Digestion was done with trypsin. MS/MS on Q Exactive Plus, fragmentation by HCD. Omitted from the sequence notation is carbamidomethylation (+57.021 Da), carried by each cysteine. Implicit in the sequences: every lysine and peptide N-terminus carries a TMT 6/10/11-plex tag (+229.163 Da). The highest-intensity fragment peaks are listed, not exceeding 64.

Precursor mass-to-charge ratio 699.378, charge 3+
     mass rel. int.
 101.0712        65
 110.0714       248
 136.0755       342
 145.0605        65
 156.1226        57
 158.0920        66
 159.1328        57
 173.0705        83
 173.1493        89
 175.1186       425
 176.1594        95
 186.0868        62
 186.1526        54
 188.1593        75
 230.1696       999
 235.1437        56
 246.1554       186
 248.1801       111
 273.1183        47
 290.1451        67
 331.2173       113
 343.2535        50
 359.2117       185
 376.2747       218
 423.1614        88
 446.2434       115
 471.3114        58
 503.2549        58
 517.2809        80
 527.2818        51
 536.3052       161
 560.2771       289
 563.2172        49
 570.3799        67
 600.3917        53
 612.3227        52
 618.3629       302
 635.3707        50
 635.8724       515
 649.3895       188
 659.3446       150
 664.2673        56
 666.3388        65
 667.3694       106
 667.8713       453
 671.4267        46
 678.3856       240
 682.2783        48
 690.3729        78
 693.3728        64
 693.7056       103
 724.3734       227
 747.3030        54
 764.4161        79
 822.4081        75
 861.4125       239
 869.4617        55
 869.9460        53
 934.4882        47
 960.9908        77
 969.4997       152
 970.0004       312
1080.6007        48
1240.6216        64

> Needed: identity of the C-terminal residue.
It is lysine (K).

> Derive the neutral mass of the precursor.
From (m/z − 1.00728) × 3 we get 2095.112 Da.

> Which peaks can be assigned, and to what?
230.1696 = whole tag, 618.3629 = y(6)(2+), 861.4125 = b(6), 724.3734 = b(9)(2+), 376.2747 = y(1), 649.3895 = y(3), 359.2117 = b(1), 536.3052 = y(2), 446.2434 = b(2), 331.2173 = a(1), 693.7056 = precursor-17(3+), 517.2809 = b(3), 764.4161 = y(4), 101.0712 = immonium Q, 693.3728 = precursor-18(3+), 869.4617 = y(11)(2+)

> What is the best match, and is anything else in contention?
ESATQDNKDICK, probability 0.99

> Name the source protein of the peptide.
E3 SUMO-protein ligase RanBP2 (Ranbp2, Q9ERU9), residues 1319 to 1330.

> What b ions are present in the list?
b1, b2, b3, b6 and b9.